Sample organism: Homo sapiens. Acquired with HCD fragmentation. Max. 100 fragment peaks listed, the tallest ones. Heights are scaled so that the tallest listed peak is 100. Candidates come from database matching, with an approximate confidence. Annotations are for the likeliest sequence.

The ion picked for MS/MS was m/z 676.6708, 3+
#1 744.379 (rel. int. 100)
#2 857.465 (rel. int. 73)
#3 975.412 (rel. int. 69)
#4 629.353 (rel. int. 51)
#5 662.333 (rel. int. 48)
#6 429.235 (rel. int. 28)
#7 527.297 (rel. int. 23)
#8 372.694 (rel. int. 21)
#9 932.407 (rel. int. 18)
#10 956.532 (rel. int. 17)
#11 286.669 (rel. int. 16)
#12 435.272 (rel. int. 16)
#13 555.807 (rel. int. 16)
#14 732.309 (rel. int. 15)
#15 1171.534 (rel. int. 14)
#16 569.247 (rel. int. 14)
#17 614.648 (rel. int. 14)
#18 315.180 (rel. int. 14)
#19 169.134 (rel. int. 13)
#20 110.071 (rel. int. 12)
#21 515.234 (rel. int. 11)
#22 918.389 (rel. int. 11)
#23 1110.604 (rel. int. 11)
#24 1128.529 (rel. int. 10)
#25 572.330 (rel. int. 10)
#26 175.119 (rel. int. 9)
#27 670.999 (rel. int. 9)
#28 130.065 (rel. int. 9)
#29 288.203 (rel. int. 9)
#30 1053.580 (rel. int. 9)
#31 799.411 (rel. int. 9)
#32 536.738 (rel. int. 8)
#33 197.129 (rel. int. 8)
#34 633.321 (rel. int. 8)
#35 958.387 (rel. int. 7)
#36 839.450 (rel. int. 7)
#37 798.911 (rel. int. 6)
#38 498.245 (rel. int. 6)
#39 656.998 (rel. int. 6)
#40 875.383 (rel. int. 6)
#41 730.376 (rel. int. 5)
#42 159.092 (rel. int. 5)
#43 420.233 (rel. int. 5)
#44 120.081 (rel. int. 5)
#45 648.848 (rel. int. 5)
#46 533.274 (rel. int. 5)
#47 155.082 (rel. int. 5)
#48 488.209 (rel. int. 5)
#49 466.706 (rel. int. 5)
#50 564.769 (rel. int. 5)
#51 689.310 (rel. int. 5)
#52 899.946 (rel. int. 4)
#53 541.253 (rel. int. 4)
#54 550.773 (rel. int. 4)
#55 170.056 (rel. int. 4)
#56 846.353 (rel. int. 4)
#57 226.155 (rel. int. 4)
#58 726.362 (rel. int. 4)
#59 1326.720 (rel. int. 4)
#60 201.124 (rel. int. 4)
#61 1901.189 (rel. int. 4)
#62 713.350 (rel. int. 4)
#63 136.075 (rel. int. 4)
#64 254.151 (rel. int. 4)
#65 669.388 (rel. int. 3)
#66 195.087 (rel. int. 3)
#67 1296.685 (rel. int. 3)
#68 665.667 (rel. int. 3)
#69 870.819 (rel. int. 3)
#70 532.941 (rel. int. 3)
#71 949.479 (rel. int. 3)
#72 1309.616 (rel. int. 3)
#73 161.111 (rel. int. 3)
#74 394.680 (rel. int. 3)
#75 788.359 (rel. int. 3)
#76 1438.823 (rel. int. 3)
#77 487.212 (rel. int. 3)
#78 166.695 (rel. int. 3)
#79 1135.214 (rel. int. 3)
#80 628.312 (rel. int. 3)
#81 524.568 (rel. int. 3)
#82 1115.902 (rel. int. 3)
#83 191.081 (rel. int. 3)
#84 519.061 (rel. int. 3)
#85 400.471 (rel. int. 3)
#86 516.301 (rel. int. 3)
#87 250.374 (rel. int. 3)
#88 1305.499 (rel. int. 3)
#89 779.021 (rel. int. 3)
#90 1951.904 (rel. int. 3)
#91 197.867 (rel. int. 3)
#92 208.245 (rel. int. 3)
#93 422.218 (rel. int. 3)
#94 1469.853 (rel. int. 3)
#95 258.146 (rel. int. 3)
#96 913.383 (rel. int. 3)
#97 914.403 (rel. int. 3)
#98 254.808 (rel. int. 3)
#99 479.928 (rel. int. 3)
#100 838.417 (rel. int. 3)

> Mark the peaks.
744.379,y6
857.465,y7
975.412,b8
629.353,y5
429.235,y7^2
527.297,y9^2
372.694,y6^2
956.532,y8
286.669,y4^2
435.272,y3
555.807,y10^2
732.309,b6
1171.534,b10
569.247,b5
315.180,y5^2
169.134,internal-PV-CO
110.071,immonium H
918.389,b7
1110.604,y10
572.330,y4
175.119,y1
670.999,precursor-NH3^3
288.203,y2
1053.580,y9
799.411,y13^2 M+1
536.738,b9^2
197.129,internal-PV
633.321,y16^3
839.450,y7-H2O
798.911,y13^2
730.376,y12^2
159.092,immonium W
420.233,y7-H2O^2
120.081,immonium F
648.848,y11^2
155.082,internal-GP
488.209,b8^2
541.253,a5
170.056,b2-H2O
726.362,y6-H2O
136.075,immonium Y
254.151,internal-GPV
195.087,internal-GH
1296.685,y11
949.479,y16^2
788.359,b14-H2O^2
487.212,internal-HYW

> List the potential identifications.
{"[+43.0058]-SGPFHYWGPVIDGHFLR": "99%"}